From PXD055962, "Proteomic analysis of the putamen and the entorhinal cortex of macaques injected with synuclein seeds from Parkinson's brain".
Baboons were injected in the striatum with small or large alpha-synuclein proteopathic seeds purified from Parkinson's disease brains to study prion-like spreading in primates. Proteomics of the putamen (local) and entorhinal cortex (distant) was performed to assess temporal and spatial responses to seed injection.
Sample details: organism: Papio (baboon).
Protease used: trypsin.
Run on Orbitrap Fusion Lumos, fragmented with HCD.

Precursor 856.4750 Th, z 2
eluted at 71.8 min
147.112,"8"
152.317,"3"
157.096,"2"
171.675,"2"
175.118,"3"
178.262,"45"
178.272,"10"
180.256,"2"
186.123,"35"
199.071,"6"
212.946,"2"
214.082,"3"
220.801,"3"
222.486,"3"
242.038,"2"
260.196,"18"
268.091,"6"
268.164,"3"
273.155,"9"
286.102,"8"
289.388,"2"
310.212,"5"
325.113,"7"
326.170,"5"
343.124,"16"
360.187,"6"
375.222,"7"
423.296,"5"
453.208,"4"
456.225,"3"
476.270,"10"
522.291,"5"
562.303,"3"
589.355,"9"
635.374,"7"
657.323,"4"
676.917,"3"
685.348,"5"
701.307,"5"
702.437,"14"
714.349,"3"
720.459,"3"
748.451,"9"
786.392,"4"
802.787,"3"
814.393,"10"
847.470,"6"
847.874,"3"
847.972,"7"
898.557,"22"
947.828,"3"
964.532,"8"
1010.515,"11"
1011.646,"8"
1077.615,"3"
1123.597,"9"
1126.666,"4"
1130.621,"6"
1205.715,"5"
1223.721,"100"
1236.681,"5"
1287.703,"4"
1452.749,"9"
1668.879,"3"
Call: (+42.01)-SSSGKPDLPVLLTDLK
Confidence in the match: 0.99
Runners-up: none close
Error: -2.9 ppm
Explained intensity: 70%
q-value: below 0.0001
Source protein: aldehyde dehydrogenase (NAD(+)) (ALDH1A1, A0A096P1S4)
Precursor neutral mass: 1710.935 Da
Fragment annotation:
- y11, 1223.721
- GK internal, 186.123
- y8, 898.557
- y2, 260.196
- b4-18, 343.124
- y6, 702.437
- b10, 1010.515
- b8, 814.393
- y4, 476.270
- b11, 1123.597
- b14, 1452.749
- y5, 589.355
- SGK internal, 273.155
- b3-18, 286.102
- y9, 1011.646
- y1, 147.112
- parent-18^2 M+1, 847.972
- PDLPVL internal, 635.374
- y3, 375.222
- parent-18^2, 847.470
- b2-18, 199.071
- SSGK internal, 360.187
- LPVL internal, 423.296
- LPV internal, 310.212
- PDL internal, 326.170
- b12, 1236.681
- PDLPV internal, 522.291
- y11-18, 1205.715
- b7, 701.307
- y10, 1126.666
- a8, 786.392
- b9^2, 456.225
- b11^2, 562.303